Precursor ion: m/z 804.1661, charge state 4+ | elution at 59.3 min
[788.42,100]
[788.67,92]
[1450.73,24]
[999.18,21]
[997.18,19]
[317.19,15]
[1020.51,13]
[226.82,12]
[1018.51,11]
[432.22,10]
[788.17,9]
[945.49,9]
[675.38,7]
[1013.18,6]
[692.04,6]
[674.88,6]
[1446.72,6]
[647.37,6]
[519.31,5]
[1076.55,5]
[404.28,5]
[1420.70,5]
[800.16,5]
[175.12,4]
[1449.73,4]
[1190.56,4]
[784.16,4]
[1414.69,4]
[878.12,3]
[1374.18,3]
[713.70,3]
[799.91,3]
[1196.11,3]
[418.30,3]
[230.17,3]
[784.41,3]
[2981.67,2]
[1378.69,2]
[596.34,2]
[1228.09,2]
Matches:
* [TMTpro]-VDQLSNDVNAM[Oxidation]RSDVQAAK[TMTpro]DDAAR - 0.90
Modifications: a TMTpro tag on the N-terminus, oxidation on M11 and a TMTpro tag on K19 | Precursor error: +0.4 ppm | Explained intensity: 18% | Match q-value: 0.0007
Fragment annotation: 317.19 -> y3; 432.22 -> y4; 788.17 -> prec-CH4SO^4; 675.38 -> y10^2 M+1; 674.88 -> y10^2; 647.37 -> b3; 519.31 -> b2; 1076.55 -> b7; 404.28 -> b1; 800.16 -> prec-NH3^4 M+1; 175.12 -> y1; 799.91 -> prec-NH3^4

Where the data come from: Digestion was done with trypsin. The peptides were measured on Orbitrap Fusion Lumos.